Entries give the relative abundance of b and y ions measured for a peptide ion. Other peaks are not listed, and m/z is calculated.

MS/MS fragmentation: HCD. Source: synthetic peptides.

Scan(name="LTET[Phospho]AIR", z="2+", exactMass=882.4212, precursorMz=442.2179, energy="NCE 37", peak_list=[(175.119, 999, "y1"), (215.139, 230, "b2"), (288.203, 190, "y2"), (359.240, 430, "y3"), (770.344, 70, "y6")])

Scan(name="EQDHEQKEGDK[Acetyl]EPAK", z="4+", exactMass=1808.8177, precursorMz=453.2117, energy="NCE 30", peak_list=[(147.113, 380, "y1"), (158.105, 190, "y3++"), (218.150, 300, "y2"), (307.679, 20, "y5++"), (315.203, 999, "y3"), (444.245, 70, "y4"), (479.904, 50, "y12+++"), (510.194, 20, "b4"), (518.246, 190, "y13+++"), (522.272, 30, "y9++"), (541.231, 20, "b9++"), (598.744, 689, "b10++"), (614.351, 30, "y5"), (650.823, 20, "y11++"), (683.797, 10, "b11++"), (748.318, 20, "b12++"), (767.295, 30, "b6"), (786.399, 40, "y7"), (915.442, 20, "y8"), (1196.481, 30, "b10")])

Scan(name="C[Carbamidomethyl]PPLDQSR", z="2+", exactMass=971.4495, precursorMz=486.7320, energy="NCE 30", peak_list=[(175.119, 30, "y1"), (258.091, 60, "b2"), (262.151, 20, "y2"), (355.143, 40, "b3"), (358.190, 270, "y6++"), (390.210, 110, "y3"), (406.717, 450, "y7++"), (505.237, 150, "y4"), (618.321, 120, "y5"), (715.373, 999, "y6"), (812.426, 40, "y7")])

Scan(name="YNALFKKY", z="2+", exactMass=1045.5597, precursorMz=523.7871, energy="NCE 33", peak_list=[(182.081, 320, "y1"), (278.114, 999, "b2"), (310.176, 569, "y2"), (349.151, 529, "b3"), (349.715, 30, "y5++"), (385.234, 90, "y6++"), (433.250, 30, "b7++"), (438.271, 320, "y3"), (442.255, 270, "y7++"), (462.235, 60, "b4"), (585.340, 440, "y4"), (698.424, 270, "y5"), (737.398, 10, "b6"), (769.461, 519, "y6"), (865.493, 40, "b7"), (883.504, 410, "y7")])

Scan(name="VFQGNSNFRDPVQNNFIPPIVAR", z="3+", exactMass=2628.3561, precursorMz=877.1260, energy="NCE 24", peak_list=[(175.119, 10, "y1"), (246.156, 10, "y2"), (247.144, 70, "b2"), (326.711, 220, "y6++"), (345.224, 20, "y3"), (375.203, 70, "b3"), (432.224, 10, "b4"), (546.267, 10, "b5"), (555.361, 40, "y5"), (631.799, 10, "b11++"), (634.859, 40, "y11++"), (652.414, 999, "y6"), (681.333, 20, "b12++"), (732.920, 30, "y13++"), (745.363, 50, "b13++"), (765.498, 260, "y7"), (790.433, 10, "y14++"), (802.384, 50, "b14++"), (859.406, 100, "b15++"), (868.484, 30, "y15++"), (912.567, 120, "y8"), (932.940, 210, "b16++"), (942.018, 30, "y16++"), (989.482, 70, "b17++"), (999.039, 40, "y17++"), (1026.609, 70, "y9"), (1042.555, 60, "y18++"), (1050.512, 20, "b9"), (1099.577, 50, "y19++"), (1128.088, 210, "y20++"), (1140.652, 80, "y10"), (1165.538, 60, "b10"), (1192.117, 80, "y21++"), (1192.611, 120, "b21++"), (1268.711, 30, "y11"), (1361.660, 90, "b12"), (1489.718, 20, "b13"), (1977.957, 20, "b17")])

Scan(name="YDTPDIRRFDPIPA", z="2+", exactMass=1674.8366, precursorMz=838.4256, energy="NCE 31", peak_list=[(187.108, 240, "y2"), (279.098, 20, "b2"), (380.145, 10, "b3"), (397.245, 40, "y4"), (542.817, 240, "y9++"), (600.330, 10, "y10++"), (640.307, 999, "b10++"), (648.857, 30, "y11++"), (688.833, 20, "b11++"), (699.380, 779, "y12++"), (745.375, 70, "b12++"), (793.902, 10, "b13++"), (1279.607, 50, "b10")])

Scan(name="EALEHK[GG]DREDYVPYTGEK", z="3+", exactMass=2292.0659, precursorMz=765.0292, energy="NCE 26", peak_list=[(147.113, 190, "y1"), (201.087, 320, "b2"), (314.171, 120, "b3"), (333.177, 130, "y3"), (347.674, 70, "y6++"), (434.225, 90, "y4"), (547.273, 110, "b8++"), (580.273, 110, "b5"), (611.794, 90, "b9++"), (669.308, 340, "b10++"), (678.825, 260, "y11++"), (694.341, 629, "y6"), (736.339, 300, "y12++"), (750.839, 120, "b11++"), (800.374, 490, "b12++"), (848.900, 100, "b13++"), (857.408, 430, "y13++"), (925.937, 999, "y14++"), (930.432, 140, "b14++"), (937.437, 100, "b7"), (956.472, 270, "y8"), (980.955, 70, "b15++"), (990.458, 729, "y15++"), (1047.000, 290, "y16++"), (1073.987, 150, "b17++"), (1200.542, 90, "y10")])

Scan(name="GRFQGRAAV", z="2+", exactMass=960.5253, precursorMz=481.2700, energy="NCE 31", peak_list=[(118.086, 210, "y1"), (189.123, 210, "y2"), (214.130, 210, "b2"), (351.693, 579, "b6++"), (361.198, 105, "b3"), (374.709, 53, "y7++"), (387.212, 105, "b7++"), (422.730, 210, "b8++"), (452.759, 53, "y8++"), (473.283, 421, "y5"), (489.257, 210, "b4"), (546.278, 53, "b5"), (601.342, 368, "y6"), (748.410, 999, "y7")])

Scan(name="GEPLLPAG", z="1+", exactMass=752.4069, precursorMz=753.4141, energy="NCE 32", peak_list=[(147.076, 10, "y2"), (187.071, 40, "b2"), (244.129, 999, "y3"), (284.124, 390, "b3"), (357.213, 170, "y4"), (397.208, 509, "b4"), (510.292, 490, "b5"), (567.350, 100, "y6")])

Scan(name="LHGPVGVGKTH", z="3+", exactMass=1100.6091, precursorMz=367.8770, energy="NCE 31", peak_list=[(156.077, 869, "y1"), (221.624, 160, "y4++"), (251.150, 470, "b2"), (257.124, 559, "y2"), (271.158, 100, "y5++"), (299.669, 110, "y6++"), (308.172, 220, "b3"), (349.203, 20, "y7++"), (385.219, 70, "y3"), (397.730, 60, "y8++"), (426.240, 170, "y9++"), (442.241, 999, "y4"), (494.770, 240, "y10++"), (504.293, 60, "b5"), (541.309, 130, "y5"), (561.314, 430, "b6"), (598.331, 480, "y6"), (660.383, 20, "b7"), (697.399, 100, "y7"), (794.452, 40, "y8"), (851.473, 80, "y9")])